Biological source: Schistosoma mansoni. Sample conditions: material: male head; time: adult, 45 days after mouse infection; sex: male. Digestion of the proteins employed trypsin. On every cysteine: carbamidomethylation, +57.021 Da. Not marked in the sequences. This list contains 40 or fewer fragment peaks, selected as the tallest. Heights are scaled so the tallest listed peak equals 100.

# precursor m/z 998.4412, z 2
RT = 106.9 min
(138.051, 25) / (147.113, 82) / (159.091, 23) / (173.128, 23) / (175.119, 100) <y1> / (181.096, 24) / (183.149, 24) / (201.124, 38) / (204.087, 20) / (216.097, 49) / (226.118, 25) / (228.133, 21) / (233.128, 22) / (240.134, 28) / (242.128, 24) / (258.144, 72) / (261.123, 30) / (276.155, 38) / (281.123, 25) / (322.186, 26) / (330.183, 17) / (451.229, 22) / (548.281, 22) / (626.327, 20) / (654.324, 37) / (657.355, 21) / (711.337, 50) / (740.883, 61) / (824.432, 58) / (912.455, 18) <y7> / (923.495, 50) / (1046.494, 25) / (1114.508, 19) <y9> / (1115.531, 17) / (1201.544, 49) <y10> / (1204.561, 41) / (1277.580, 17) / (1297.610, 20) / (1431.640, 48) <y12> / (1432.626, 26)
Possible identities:
#1 SDFSQTESSDNYFVVDR (confidence 0.90)
Error: +9.2 ppm | Share of listed intensity explained: 17% | Bond coverage: 5 of 16 | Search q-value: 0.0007 | Source protein: Spc7 domain-containing protein (A0A5K4FCC7) | Taxon: Schistosoma mansoni